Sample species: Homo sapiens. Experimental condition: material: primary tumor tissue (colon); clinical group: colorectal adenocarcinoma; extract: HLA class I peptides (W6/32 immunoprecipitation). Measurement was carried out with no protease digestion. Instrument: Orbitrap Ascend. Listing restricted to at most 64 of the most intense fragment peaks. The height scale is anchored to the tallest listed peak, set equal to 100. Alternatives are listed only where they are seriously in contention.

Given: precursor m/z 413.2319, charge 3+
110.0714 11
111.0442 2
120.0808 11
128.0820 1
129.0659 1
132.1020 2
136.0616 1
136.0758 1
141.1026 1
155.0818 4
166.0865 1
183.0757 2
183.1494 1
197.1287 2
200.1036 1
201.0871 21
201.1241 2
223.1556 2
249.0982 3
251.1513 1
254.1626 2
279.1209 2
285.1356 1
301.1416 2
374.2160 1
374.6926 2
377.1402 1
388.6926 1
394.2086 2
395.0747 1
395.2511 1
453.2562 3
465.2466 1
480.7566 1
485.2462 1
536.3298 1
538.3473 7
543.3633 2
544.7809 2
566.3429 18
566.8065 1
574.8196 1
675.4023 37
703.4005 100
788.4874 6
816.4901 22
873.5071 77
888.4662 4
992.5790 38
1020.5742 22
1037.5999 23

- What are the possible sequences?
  {"RPAQLHIGFQA": 0.99}

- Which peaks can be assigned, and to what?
  immonium H 110.07, immonium F 120.08, y2-H2O 200.10, y2-NH3 201.09, internal LH-CO 223.16, internal LH 251.15, b2 254.16, b4 453.26, a5 538.35, b5 566.34, b10++ 574.82, a6 675.40, b6 703.40, a7 788.49, b7 816.49, b8 873.51, a9 992.58, b9 1020.57

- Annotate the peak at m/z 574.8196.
  The ion b10++ accounts for m/z 574.8196: the first 10 residues (RPAQLHIGFQ), charge 2+.